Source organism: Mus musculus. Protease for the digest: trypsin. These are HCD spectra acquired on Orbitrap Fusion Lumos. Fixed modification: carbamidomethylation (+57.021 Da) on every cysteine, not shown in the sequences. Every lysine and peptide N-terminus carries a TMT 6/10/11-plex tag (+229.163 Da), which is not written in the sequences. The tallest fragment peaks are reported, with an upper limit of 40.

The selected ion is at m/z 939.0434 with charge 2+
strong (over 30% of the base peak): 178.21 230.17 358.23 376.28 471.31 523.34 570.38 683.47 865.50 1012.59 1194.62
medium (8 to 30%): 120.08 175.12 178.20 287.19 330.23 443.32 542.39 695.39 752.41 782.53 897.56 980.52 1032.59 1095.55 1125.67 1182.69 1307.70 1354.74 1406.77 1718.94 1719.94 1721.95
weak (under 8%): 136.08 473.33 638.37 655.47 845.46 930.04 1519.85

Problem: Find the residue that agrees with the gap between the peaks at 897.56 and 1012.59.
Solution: That is a gap of 115.03, so it matches aspartate (D) (residue mass 115.03).

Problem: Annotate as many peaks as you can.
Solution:
* 376.28 = y1+ +K
* 523.34 = y2+ +F
* 638.37 = y3+ +D
* 695.39 = y4+ +G
* 752.41 = y5+ +G
* 865.50 = y6+ +L
* 980.52 = y7+ +D
* 1095.55 = y8+ +N(deam)
* 1194.62 = y9+ +V
* 1307.70 = y10+ +I
* 1406.77 = y11+ +V
* 1519.85 = y12+ +L
* 287.19 = b1+ +G
* 358.23 = b2+ +A
* 471.31 = b3+ +L
* 570.38 = b4+ +V
* 683.47 = b5+ +I
* 782.53 = b6+ +V
* 897.56 = b7+ +N(deam)
* 1012.59 = b8+ +D
* 1125.67 = b9+ +L
* 1182.69 = b10+ +G
* 1354.74 = b12+ +GD
* 330.23 = a2+
* 443.32 = a3+
* 542.39 = a4+
* 655.47 = a5+
* 930.04 = prec-H2O++
* 120.08 = imm F
* 230.17 = whole tag

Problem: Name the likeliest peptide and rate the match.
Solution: GALVIVN(deam)DLGGDFK, 99%